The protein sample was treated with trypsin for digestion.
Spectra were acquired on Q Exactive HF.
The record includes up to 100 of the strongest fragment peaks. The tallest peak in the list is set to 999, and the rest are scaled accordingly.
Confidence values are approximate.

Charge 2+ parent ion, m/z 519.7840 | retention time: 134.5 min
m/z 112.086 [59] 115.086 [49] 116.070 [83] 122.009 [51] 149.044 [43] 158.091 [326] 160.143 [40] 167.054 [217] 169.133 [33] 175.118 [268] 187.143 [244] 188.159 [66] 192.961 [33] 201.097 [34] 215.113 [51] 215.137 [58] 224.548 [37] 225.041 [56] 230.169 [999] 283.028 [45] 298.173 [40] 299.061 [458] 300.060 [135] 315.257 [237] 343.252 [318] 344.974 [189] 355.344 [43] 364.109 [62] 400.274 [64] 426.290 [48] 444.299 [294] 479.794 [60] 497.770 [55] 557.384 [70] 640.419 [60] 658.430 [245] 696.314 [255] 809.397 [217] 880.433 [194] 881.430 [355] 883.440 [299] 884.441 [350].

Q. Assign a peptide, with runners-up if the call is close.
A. [TMT6plex]-ITLTC[Methylthio]GR
Confidence: 95%

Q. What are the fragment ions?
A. immonium R-NH3 112.086 | y1-NH3 158.091 | y1 175.118 | y2-NH3 215.113 | intact tag 230.169 | a1 315.257 | b1 343.252 | y3-NH3 364.109 | b2-H2O 426.290 | b2 444.299 | b3 557.384 | b4-H2O 640.419 | b4 658.430 | y6 696.314

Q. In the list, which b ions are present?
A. b1, b2, b3 and b4.

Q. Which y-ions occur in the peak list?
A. y1 and y6.

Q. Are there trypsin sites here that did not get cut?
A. The peptide contains none.